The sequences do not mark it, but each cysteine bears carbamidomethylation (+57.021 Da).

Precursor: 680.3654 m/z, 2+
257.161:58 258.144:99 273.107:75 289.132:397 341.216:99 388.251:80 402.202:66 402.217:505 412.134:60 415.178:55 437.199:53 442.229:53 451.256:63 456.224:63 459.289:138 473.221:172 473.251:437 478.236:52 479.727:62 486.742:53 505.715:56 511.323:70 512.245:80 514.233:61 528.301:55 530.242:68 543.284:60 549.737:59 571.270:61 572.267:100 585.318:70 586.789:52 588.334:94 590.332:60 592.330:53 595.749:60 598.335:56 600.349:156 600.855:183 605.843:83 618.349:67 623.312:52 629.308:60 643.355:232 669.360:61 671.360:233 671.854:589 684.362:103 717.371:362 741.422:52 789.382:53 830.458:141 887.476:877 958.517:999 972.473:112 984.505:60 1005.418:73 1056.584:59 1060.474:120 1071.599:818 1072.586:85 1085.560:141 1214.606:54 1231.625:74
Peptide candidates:
1. CKLAGLEEALQK (confidence 99%)
Monoisotopic mass: 1358.7228 Da; Precursor mass error: -4.8 ppm; Bonds covered: 10 of 11; Source protein: Keratin, type II cuticular Hb2 (KRT82, Q9NSB4); Organism: Homo sapiens; Precursor neutral mass: 1358.716 Da
Peak identities: 257.161: y2-H2O | 258.144: y2-NH3 | 289.132: b2 | 388.251: y3 | 402.217: b3 | 442.229: internal EALQ | 456.224: b4-NH3 | 459.289: y4 | 473.251: b4 | 478.236: b9-NH3²⁺ | 486.742: b9²⁺ | 543.284: b10²⁺ | 588.334: y5 | 600.349: y11²⁺ | 600.855: y11²⁺ 13C | 643.355: b6 | 671.360: p-H2O²⁺ | 671.854: p-NH3²⁺ | 717.371: y6 | 830.458: y7 | 887.476: y8 | 958.517: y9 | 972.473: b9 | 1071.599: y10 | 1085.560: b10

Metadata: This one is from Homo sapiens. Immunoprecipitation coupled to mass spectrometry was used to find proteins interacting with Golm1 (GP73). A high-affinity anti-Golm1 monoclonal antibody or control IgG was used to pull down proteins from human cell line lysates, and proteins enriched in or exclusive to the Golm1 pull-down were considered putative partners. Sample conditions: strain: HIEC-6; treatment: control IgG pull-down; extract: immunoprecipitation. Digestion protease: trypsin. Spectrometer: Bruker Daltonics timsTOF series.